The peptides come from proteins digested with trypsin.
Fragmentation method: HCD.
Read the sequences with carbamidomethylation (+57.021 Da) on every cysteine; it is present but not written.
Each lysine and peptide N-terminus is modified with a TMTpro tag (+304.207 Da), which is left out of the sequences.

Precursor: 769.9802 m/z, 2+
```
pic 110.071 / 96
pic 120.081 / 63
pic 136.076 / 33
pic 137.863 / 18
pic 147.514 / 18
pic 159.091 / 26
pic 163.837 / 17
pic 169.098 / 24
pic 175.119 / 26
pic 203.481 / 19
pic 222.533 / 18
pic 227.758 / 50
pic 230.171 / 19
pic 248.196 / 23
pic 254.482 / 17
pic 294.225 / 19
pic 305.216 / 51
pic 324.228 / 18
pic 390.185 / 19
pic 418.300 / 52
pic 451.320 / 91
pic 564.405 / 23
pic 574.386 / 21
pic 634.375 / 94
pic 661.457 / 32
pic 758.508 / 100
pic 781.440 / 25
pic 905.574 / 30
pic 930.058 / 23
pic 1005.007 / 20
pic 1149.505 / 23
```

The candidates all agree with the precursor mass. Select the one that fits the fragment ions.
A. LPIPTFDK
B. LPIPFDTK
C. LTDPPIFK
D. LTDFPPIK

(D)

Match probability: 0.90
Fragment matches: 758.508 = y(4); 634.375 = b(3); 451.320 = y(1); 120.081 = immonium F; 418.300 = b(1); 305.216 = cleaved tag; 661.457 = y(3); 905.574 = y(5); 781.440 = b(4); 564.405 = y(2)